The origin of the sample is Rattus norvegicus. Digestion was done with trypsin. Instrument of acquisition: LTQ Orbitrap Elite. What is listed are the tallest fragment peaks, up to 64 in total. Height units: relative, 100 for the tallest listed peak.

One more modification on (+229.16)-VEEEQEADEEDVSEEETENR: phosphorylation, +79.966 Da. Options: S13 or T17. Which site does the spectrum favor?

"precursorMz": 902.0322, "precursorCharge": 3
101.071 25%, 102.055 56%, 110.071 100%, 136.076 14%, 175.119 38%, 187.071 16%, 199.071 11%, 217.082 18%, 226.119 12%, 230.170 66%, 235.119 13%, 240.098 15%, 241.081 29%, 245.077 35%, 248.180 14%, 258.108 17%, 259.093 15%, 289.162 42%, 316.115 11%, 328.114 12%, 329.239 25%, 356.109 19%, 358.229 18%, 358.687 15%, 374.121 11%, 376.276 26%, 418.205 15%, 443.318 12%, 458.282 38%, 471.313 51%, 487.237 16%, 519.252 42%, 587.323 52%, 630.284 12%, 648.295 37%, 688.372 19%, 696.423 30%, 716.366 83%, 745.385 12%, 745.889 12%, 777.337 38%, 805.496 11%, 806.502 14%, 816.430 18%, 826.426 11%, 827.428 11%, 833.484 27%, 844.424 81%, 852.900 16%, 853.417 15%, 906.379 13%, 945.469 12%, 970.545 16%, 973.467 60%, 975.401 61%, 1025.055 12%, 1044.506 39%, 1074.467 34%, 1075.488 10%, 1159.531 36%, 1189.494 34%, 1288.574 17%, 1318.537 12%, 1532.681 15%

A fit to y4+ at 519.252, y5+ at 648.295 and y6+ at 777.337 is obtained with S13 and not with T17. The modification sits at S13, so the peptide is (+229.16)-VEEEQEADEEDVS(+79.97)EEETENR.

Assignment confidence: very strong
Matched peaks: 716.366 [b4+], 844.424 [b5+], 230.170 [intact tag], 975.401 [y8-H3PO4+], 973.467 [b6+], 102.055 [Imm-E], 587.323 [b3+], 519.252 [y4+], 289.162 [y2+], 1044.506 [b7+], 175.119 [y1+], 777.337 [y6+], 458.282 [b2+], 648.295 [y5+], 1159.531 [b8+], 245.077 [internal DE], 1189.494 [y10-H3PO4+], 1074.467 [y9-H3PO4+], 241.081 [internal EE-H2O], 101.071 [Imm-Q], 329.239 [b1+], 688.372 [a4+], 356.109 [internal DEE-H2O], 816.430 [a5+], 217.082 [internal DE-CO], 258.108 [internal EQ], 1288.574 [b9+], 187.071 [internal AD], 418.205 [y3+], 259.093 [internal EE], 240.098 [internal EQ-H2O], 906.379 [y7+], 1318.537 [y11-H3PO4+], 630.284 [y5-H2O+], 945.469 [a6+], 374.121 [internal DEE], 316.115 [internal EAD]